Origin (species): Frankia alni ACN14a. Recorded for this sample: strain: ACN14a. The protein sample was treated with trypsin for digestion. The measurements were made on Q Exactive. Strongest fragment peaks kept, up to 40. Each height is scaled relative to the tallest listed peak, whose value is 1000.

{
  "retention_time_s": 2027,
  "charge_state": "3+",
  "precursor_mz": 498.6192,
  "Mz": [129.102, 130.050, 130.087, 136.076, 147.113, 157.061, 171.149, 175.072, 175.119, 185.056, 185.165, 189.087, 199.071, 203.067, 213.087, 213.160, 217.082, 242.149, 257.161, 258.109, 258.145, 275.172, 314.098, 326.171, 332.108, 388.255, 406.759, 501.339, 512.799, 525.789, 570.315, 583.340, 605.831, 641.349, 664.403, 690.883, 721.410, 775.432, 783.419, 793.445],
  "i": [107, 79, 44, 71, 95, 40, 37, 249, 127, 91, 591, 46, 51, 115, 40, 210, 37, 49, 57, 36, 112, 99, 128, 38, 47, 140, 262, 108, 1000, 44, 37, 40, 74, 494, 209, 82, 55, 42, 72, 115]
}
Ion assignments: y1 175.119, y7^2+ 406.759, y9^2+ 512.799, y10^2+ 570.315, y11^2+ 605.831, y12^2+ 641.349, y13^2+ 690.883, b2 213.160, a2 185.165, internal-DP 213.087, internal-VAA 242.149, internal-AAD 258.109, internal-PDL 326.171
Ranking:
- LVAADPDLVAPTRR	0.99
Mods: none
Formula: C65H112N20O20
Monoisotopic mass: 1492.8362 Da
Precursor mass error: -0.3 ppm
Share of listed intensity explained: 57%
Bonds covered: 7 of 13
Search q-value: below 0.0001
Taxon: Frankia alni
Apparently also in the isolation window: DSEYLLQK, 2+, precursor 498.26. Ions: y1 147.113, b2 203.067, y2 275.172, b3 332.108, y3 388.255, y4 501.339, y5 664.403, y6 793.445